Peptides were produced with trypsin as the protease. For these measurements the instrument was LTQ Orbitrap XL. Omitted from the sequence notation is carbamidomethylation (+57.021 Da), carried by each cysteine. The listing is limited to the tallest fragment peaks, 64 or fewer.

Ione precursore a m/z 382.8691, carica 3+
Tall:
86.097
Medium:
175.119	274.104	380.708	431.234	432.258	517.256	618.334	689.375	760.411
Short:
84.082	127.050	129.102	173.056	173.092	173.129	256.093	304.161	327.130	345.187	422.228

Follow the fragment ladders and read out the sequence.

Neutral precursor mass: 1145.585 Da, from m/z 382.8691 at charge 3+.

y ions: C-terminus first, starting mass water plus a proton (19.018):
y1 175.119: +156.101 = R
y2 304.161: +129.042 = E
y3 432.258: +128.097 = K
y4 618.334: +186.076 = W
y5 689.375: +71.041 = A
y6 760.411: +71.036 = A
Gap between the last y ion and the whole peptide (MH+): 386.18 = a gap that this step does not resolve

Combined: [gap 386.18]AAWKER. These steps give only the mass of each gap.

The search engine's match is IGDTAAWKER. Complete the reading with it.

IGDT accounts for the 386.18 gap (calc. 386.180).
The peptide's calculated mass is 1145.583 Da.

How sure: 99%
Ion assignments: 84.082 (imm K-NH3), 86.097 (imm L/I), 173.056 (internal GD), 173.092 (internal TA), 175.119 (y1), 256.093 (internal GDT-H2O), 274.104 (internal GDT), 304.161 (y2), 345.187 (y5^2), 380.708 (y6^2), 422.228 (b8^2), 431.234 (y7^2), 432.258 (y3), 517.256 (y9^2), 618.334 (y4), 689.375 (y5), 760.411 (y6)